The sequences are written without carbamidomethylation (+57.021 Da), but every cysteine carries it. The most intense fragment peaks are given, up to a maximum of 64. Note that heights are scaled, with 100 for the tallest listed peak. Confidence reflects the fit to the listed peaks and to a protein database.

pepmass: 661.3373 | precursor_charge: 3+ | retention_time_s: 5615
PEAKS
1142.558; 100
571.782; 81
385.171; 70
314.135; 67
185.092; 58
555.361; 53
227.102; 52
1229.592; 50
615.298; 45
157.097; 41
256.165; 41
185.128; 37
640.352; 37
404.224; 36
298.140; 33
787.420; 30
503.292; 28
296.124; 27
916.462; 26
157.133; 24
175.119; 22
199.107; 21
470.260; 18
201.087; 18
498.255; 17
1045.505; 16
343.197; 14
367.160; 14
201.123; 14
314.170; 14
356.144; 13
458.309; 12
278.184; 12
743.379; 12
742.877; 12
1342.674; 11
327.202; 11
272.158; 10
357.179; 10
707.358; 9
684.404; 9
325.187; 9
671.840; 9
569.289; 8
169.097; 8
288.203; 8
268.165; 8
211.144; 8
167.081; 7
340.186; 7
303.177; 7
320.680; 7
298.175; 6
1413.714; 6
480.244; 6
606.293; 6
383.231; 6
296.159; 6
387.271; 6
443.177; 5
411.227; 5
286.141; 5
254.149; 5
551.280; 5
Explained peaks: a2+ = 157.097; b2-H2O+ = 167.081; y1+ = 175.119; b2+ = 185.092; internal-PE-CO = 199.107; internal-EA = 201.087; internal-LS = 201.123; internal-PE = 227.102; internal-ALS-H2O = 254.149; internal-AIA = 256.165; internal-ALS = 272.158; a3+ = 286.141; b3-H2O+ = 296.124; internal-PEA = 298.140; internal-LSP = 298.175; y2+ = 303.177; b3+ = 314.135; y5++ = 320.680; internal-AIAA = 327.202; internal-AALS = 343.197; internal-PEE = 356.144; a4+ = 357.179; b4-H2O+ = 367.160; b4+ = 385.171; y3+ = 404.224; internal-SPEE = 443.177; a5+ = 470.260; b5-H2O+ = 480.244; b5+ = 498.255; y4+ = 503.292; b6-H2O+ = 551.280; b6+ = 569.289; y9++ = 571.782; y10-H2O++ = 606.293; y10++ = 615.298; y5+ = 640.352; y11++ = 671.840; y12++ = 707.358; y13++ = 742.877; y13++ iso1 = 743.379; y6+ = 787.420; y7+ = 916.462; y8+ = 1045.505; y9+ = 1142.558; y10+ = 1229.592; y12+ = 1413.714
Peptide: SPEAIAALSPEEFHVTQR (0.99)
Mods: none | Theoretical neutral mass: 1980.9905 Da | Mass error: -0.2 ppm | Backbone bonds with an ion: 16 of 17 | Source protein: Peptide methionine sulfoxide reductase MsrB (msrB, Q5LM23) | Position in protein: 7-24
Another precursor seems to contribute: LAELTKDSEIEKPELTGVEPAVLR (4+), giving b2+ = 185.128; y2+ = 288.203; b3+ = 314.170; y3+ = 387.271; y4+ = 458.309; y5+ = 555.361; y6+ = 684.404

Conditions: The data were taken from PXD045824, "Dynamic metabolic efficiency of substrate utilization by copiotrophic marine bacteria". Species in the dataset: Alteromonas macleodii and Ruegeria pomeroyi DSS-3. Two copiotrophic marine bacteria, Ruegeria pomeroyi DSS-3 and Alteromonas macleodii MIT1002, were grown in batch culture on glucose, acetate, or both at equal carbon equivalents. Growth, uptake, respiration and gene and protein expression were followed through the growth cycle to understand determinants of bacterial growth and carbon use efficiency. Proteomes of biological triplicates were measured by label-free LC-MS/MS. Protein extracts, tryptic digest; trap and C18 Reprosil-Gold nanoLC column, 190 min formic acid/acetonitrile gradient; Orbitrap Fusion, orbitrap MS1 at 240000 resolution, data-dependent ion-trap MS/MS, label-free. Sample details: strain: DSS-3; material: cells; medium: acetate. Digestion protease: trypsin. Instrument used: Orbitrap Fusion.